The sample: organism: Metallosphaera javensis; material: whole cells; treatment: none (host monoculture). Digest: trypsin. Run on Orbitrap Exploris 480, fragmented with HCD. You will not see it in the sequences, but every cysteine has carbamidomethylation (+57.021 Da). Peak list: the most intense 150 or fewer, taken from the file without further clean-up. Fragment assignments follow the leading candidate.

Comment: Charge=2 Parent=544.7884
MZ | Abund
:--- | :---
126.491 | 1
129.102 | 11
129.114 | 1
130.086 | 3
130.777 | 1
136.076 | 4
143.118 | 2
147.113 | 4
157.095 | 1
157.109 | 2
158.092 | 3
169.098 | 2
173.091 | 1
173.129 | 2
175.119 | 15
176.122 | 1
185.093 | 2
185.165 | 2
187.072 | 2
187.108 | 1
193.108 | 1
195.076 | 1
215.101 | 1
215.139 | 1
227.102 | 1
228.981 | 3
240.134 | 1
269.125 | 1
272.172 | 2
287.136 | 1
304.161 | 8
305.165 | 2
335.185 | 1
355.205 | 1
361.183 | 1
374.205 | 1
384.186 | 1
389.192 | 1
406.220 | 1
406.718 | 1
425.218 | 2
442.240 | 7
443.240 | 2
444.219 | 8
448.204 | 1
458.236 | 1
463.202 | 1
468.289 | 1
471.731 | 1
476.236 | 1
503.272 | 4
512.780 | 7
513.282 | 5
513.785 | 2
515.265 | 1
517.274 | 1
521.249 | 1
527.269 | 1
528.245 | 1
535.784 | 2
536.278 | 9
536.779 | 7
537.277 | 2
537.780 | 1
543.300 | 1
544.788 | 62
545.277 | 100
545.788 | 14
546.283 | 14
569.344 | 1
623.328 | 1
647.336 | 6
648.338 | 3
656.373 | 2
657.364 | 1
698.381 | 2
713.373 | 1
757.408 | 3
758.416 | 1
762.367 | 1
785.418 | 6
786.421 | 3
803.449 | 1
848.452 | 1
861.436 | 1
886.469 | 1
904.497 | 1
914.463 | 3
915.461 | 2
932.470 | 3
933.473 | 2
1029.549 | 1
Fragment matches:
  544.788 precursor++
  175.119 y1
  536.278 precursor-NH3++
  304.161 y2
  536.779 precursor-NH3++ 13C
  442.240 b4
  647.336 y5
  785.418 b7
  786.421 b7 13C
  932.470 y8
  914.463 b8
  158.092 y1-NH3
  648.338 y5 13C
  537.277 precursor-NH3++ 13C2
  535.784 precursor-H2O++
  915.461 b8 13C
  425.218 b4-NH3
  656.373 b6
  443.240 b4 13C
  157.109 y1-H2O
  933.473 y8 13C
  305.165 y2 13C
  287.136 y2-NH3
  861.436 y7
  129.114 a1
  187.108 VD-CO internal
  762.367 y6
  537.780 precursor-NH3++ 13C3
  215.139 TL internal
  215.101 VD internal
  886.469 a8
  176.122 y1 13C
Peptide call: RAVDTLEQ(+0.98)R (confidence 0.99)
Modifications: deamidation on Q8
Share of listed intensity explained: 41%
Precursor neutral mass: 1087.562 Da
Stretches of unproven order: T5-L6